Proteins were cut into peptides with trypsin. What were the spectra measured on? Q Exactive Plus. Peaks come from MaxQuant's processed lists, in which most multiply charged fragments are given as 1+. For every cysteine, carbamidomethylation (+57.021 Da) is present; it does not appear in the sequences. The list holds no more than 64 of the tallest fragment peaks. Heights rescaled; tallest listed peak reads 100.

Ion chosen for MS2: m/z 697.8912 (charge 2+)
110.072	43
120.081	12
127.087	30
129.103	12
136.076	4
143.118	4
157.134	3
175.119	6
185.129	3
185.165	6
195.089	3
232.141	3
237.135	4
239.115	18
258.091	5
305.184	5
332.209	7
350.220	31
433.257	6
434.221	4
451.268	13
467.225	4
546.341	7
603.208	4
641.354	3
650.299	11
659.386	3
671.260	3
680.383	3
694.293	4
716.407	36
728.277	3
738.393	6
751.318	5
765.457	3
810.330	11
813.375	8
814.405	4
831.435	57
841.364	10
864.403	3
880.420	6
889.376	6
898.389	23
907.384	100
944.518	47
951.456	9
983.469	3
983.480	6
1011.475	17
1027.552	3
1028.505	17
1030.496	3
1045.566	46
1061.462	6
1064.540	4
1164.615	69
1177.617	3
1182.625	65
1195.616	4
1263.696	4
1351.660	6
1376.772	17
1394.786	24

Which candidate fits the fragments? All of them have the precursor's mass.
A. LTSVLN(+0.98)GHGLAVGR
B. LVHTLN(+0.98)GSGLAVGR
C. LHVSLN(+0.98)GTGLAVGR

LVHTLN(+0.98)GSGLAVGR, option B. b and y ions that find a matching peak: 3 for A, 11 for B and 5 for C.

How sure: high, 99%
Peak identities: 110.072 [imm(H)], 157.134 [internal LA-28], 175.119 [y1], 185.129 [internal LA], 185.165 [a2], 232.141 [y2], 237.135 [internal VH], 239.115 [internal HT], 332.209 [b3-18], 350.220 [b3], 433.257 [b4-18], 451.268 [b4], 467.225 [internal HTLN(+0.98)], 546.341 [b5-18], 641.354 [y13^2+], 659.386 [y7], 716.407 [y8], 814.405 [y9-17], 831.435 [y9], 944.518 [y10], 1027.552 [y11-18], 1045.566 [y11], 1164.615 [y12-18], 1182.625 [y12], 1263.696 [y13-18], 1394.786 [precursor]